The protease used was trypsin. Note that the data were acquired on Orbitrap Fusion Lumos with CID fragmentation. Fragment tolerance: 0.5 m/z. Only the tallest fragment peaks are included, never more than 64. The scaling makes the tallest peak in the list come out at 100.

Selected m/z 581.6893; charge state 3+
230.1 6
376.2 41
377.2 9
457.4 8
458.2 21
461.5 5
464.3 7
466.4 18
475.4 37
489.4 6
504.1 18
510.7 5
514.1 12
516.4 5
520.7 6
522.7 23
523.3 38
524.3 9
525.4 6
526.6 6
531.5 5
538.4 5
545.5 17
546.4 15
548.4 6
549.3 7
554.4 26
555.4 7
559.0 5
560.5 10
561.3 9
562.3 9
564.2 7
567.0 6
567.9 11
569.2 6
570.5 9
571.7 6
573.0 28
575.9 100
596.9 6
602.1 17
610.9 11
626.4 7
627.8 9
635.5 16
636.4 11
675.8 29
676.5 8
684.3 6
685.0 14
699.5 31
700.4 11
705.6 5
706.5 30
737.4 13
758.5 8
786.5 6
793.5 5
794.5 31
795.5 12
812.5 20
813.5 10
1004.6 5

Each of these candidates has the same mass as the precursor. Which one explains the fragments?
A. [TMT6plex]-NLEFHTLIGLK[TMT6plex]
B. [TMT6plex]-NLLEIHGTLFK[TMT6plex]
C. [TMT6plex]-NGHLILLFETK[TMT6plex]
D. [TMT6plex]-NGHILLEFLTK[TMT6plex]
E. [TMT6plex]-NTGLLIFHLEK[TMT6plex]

Option B, [TMT6plex]-NLLEIHGTLFK[TMT6plex]. Series b and y, matched ions: 7 for A, 16 for B, 7 for C, 7 for D and 3 for E.

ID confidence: 0.99
Explained peaks:
376.2: y(1)
377.2: y(1) isotope
457.4: b(2) or y(6)-H2O²⁺
466.4: y(6)²⁺ or b(6)-H2O²⁺
475.4: b(6)²⁺
504.1: b(7)²⁺
522.7: y(7)²⁺
523.3: y(2)
524.3: y(2) isotope
545.5: b(8)-H2O²⁺
554.4: b(8)²⁺
570.5: b(3)
575.9: prec-H2O³⁺
610.9: b(9)²⁺
636.4: y(3)
684.3: b(10)²⁺
699.5: b(4)
737.4: y(4)
794.5: y(5)
795.5: y(5) isotope
812.5: b(5)
813.5: b(5) isotope